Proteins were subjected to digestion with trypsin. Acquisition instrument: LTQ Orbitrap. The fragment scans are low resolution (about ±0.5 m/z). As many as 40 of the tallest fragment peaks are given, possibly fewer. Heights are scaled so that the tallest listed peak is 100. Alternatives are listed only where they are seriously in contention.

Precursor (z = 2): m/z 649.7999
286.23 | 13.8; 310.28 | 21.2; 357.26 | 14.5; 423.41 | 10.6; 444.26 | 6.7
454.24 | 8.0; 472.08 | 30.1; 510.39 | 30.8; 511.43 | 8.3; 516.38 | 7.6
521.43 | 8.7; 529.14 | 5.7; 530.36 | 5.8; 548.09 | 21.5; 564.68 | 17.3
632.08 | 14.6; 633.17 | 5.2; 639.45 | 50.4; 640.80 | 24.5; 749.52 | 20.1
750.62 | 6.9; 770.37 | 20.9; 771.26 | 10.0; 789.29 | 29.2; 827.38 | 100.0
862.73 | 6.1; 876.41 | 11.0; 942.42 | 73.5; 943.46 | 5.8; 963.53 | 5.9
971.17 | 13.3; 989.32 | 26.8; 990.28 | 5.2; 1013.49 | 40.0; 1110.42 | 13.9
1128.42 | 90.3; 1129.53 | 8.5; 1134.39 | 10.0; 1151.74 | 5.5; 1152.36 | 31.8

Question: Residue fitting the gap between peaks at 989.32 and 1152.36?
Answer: For a gap of 163.04, the match is tyrosine (Y), with residue mass 163.06.

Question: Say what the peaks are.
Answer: 310.28 (y2 +YK); 423.41 (y3 +L); 510.39 (y4 +S); 639.45 (y5 +E); 770.37 (y6 +M); 827.38 (y7 +G); 942.42 (y8 +D); 1013.49 (y9 +A); 1128.42 (y10 +D); 564.68 (y10^2+); 286.23 (b3 +GID); 357.26 (b4 +A); 529.14 (b6 +DG); 789.29 (b8 +ME); 876.41 (b9 +S); 989.32 (b10 +L); 1152.36 (b11 +Y); 1110.42 (y10-H2O); 454.24 (b5-H2O); 1134.39 (b11-H2O); 444.26 (a5); 472.08 (b5 or y8^2+); 640.80 (parent-H2O^2+); 511.43 (y4 M+1); 943.46 (y8 M+1); 990.28 (b10 M+1); 1129.53 (y10 M+1)

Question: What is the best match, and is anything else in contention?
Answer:
1. GIDADGMESLYK, probability 99%

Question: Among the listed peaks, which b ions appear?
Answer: b3, b4, b6, b8, b9, b10 and b11.